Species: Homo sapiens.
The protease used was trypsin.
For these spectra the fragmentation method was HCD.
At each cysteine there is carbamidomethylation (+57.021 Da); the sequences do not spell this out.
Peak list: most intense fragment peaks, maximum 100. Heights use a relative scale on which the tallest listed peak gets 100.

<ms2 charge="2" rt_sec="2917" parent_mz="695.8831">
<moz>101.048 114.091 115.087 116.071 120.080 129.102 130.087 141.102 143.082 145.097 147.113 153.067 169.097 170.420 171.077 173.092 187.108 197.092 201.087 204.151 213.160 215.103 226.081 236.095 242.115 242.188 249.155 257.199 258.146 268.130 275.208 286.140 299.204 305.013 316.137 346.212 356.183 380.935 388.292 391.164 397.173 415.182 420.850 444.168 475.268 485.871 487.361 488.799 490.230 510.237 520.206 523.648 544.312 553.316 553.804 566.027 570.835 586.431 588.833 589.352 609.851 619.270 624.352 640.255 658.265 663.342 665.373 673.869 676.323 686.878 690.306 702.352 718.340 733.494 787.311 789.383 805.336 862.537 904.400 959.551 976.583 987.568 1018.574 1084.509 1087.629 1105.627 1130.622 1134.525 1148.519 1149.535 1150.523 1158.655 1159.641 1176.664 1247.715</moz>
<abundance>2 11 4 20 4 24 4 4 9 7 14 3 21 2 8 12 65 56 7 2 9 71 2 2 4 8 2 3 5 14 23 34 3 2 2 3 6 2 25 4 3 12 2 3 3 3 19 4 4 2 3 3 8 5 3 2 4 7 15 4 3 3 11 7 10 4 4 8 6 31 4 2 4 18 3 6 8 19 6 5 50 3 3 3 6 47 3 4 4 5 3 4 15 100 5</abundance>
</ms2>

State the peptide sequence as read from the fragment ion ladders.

Charge 2+ and m/z 695.8831 put the neutral mass of the precursor at 1389.752 Da.

y ladder from the C-terminus, baseline water + proton = 19.018:
y1 147.113: +128.095 = K
y2 275.208: +128.095 = K
y3 388.292: +113.084 = L/I
y4 487.361: +99.069 = V
y5 586.431: +99.070 = V
y6 733.494: +147.063 = F
y7 862.537: +129.043 = E
y8 976.583: +114.046 = N
y9 1105.627: +129.044 = E
y10 1176.664: +71.037 = A
Intact peptide (MH+) less the final y ion: 214.09 = a gap, perhaps D + V

b-ion series, N-terminus onward, starting at 1.007 (a proton):
b2 215.103: +214.096 = a gap, perhaps D + V
b3 286.140: +71.037 = A
b4 415.182: +129.042 = E
b6 658.265: +243.083 = a gap, perhaps D + Q, or E + N, or G + W
b7 805.336: +147.071 = F
b8 904.400: +99.064 = V

The steps fix {214.096}AENEFVVLKK, where a mass stands for residues that they leave open. I and L are not distinguished.

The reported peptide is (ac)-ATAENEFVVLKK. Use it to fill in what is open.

214.096 = (ac)-AT (calculated 214.095)
Calculated mass 1389.750 Da; observed 1389.752 Da.

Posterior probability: 99%
Identified fragments: immonium F 120.080, y(1)-H2O 129.102, y(1)-NH3 130.087, internal TA-CO 145.097, y(1) 147.113, internal TA 173.092, a(2) 187.108, b(2)-H2O 197.092, internal AE 201.087, internal VL 213.160, b(2) 215.103, internal LK 242.188, y(2)-H2O 257.199, a(3) 258.146, b(3)-H2O 268.130, y(2) 275.208, b(3) 286.140, internal FVV 346.212, y(3) 388.292, internal NEF 391.164, b(4)-H2O 397.173, b(4) 415.182, y(4) 487.361, y(8)++ 488.799, internal NEFV 490.230, internal ENEF 520.206, y(9)-H2O++ 544.312, y(9)++ 553.316, y(5) 586.431, y(10)++ 588.833, b(6)-H2O 640.255, b(6) 658.265, prec-H2O++ 686.878, y(6) 733.494, b(7) 805.336, y(7) 862.537, b(8) 904.400, y(8)-NH3 959.551, y(8) 976.583, y(9) 1105.627, y(10)-H2O 1158.655, y(10)-NH3 1159.641, y(10) 1176.664